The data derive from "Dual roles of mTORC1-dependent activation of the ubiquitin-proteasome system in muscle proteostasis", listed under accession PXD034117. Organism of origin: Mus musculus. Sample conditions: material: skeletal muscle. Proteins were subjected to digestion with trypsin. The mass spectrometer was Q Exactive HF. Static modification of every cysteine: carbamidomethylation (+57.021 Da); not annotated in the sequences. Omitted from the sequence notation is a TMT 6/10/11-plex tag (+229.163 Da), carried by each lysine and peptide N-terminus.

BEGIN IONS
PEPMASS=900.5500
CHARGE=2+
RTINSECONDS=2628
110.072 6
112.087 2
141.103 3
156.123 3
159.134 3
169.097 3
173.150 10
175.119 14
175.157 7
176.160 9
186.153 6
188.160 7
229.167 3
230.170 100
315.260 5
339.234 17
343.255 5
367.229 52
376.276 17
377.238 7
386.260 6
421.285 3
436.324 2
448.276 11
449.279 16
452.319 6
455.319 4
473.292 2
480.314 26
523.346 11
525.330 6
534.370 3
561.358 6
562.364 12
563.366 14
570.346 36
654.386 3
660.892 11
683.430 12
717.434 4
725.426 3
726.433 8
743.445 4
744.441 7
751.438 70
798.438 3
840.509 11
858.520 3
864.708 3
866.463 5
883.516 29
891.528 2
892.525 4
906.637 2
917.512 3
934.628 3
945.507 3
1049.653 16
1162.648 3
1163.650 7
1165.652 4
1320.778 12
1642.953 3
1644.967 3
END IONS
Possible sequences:
* HLPKDPMFK (firm, 99%)
Mods: only the fixed ones
Calculated monoisotopic mass: 1799.0736 Da
Explained intensity: 62%
Cleavages seen: 7 of 8
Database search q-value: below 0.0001
Order taken from the database: P3-K4
Matched peaks:
Imm-H: 110.072
intact tag: 230.170
a1: 339.234
b1: 367.229
y1: 376.276
a2: 452.319
b2: 480.314
y2: 523.346
b5++: 525.330
internal PKD: 570.346
y3: 654.386
y7++: 660.892
internal LPKD: 683.430
y8++: 717.434
y4: 751.438
internal PKDPM: 798.438
y5: 866.463
a4: 906.637
b4: 934.628
internal PKDPMF: 945.507
b5: 1049.653
y7: 1320.778